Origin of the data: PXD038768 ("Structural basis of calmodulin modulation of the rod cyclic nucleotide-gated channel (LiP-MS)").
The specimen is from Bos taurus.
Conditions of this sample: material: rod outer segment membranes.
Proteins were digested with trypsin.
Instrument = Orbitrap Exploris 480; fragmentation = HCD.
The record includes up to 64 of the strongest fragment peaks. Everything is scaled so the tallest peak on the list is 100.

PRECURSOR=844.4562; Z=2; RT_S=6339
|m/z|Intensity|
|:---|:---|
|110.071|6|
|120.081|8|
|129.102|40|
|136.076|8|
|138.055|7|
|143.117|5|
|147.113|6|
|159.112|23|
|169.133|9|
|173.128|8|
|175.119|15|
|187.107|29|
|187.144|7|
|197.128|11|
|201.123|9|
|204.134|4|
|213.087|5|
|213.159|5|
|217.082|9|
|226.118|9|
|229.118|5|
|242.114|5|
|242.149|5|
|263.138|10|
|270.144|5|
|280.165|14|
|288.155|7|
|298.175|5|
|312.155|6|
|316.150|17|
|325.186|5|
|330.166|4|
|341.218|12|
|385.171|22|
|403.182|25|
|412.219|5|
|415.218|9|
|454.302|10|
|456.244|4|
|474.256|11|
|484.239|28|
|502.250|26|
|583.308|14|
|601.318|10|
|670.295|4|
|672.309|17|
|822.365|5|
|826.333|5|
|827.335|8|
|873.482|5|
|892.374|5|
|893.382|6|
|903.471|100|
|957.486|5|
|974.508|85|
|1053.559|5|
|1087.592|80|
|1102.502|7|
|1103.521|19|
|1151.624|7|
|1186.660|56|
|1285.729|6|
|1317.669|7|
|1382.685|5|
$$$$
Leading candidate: SVTDVVIAPLC(cam)TSIGR
Est. probability: 99%
Calculated mass: 1686.8975 Da; Precursor mass error: +0.2 ppm; Matched intensity: 65%; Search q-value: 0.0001; Protein: Caveolin-2 (CAV2, Q66WT7); Residues: 135-150; Order taken from the database: S1-V2, P9-G15
What each peak is: y8 at 903.471 | y9 at 974.508 | y10 at 1087.592 | y11 at 1186.660 | b2 at 187.107 | b5-H2O at 484.239 | b5 at 502.250 | b4 at 403.182 | a2 at 159.112 | b4-H2O at 385.171 | int. VTD at 316.150 | y1 at 175.119 | b6-H2O at 583.308 | a5 at 474.256 | b6 at 601.318 | int. VT at 201.123 | int. VTDV at 415.218 | int. TD at 217.082 | int. VT-CO at 173.128 | b3 at 288.155 | y12 at 1285.729 | int. VI at 213.159 | b3-H2O at 270.144 | y9-NH3 at 957.486